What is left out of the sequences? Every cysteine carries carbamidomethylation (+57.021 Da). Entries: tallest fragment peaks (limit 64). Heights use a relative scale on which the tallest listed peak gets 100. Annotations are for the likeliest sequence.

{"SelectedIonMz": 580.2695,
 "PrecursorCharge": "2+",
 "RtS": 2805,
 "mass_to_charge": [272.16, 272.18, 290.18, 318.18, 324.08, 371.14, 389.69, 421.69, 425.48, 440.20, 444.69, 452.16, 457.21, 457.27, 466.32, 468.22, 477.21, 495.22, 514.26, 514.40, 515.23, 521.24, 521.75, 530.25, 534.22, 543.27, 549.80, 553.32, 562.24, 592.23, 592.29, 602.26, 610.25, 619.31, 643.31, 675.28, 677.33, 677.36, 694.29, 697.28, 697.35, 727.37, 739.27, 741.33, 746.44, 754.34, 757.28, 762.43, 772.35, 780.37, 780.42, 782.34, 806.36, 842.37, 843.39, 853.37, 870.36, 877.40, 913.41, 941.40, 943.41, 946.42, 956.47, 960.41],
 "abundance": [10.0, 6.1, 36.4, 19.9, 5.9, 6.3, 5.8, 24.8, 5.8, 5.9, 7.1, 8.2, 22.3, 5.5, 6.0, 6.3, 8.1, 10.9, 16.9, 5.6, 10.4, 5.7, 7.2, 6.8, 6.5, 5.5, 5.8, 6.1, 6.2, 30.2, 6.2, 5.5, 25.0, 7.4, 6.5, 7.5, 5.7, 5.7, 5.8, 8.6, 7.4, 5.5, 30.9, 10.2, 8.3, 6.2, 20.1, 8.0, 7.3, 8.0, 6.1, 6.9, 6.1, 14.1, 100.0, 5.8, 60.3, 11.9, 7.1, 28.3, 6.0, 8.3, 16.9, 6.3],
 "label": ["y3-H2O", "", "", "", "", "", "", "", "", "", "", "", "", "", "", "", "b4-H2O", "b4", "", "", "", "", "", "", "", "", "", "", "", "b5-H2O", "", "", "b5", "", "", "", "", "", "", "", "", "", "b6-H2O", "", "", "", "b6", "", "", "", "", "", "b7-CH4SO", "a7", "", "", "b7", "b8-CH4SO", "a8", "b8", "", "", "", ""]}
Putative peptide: EDLHDM[Oxidation]LASL (prob. 0.99)
Chemical formula: C48H78N12O19S
Precursor mass error: +1.5 ppm
Explained intensity: 33%
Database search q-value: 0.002
Specificity: one end was not made by the enzyme
Stretches of unproven order: E1-H4, S9-L10

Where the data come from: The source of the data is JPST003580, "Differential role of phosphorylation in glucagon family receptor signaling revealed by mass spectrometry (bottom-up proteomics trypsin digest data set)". The biological source of the sample is Homo sapiens. Sample details: strain: FreeStyle 293-F; material: cells; treatment: glucagon (1-29); dose: 1 µM; time: 10 min. The digestion used trypsin.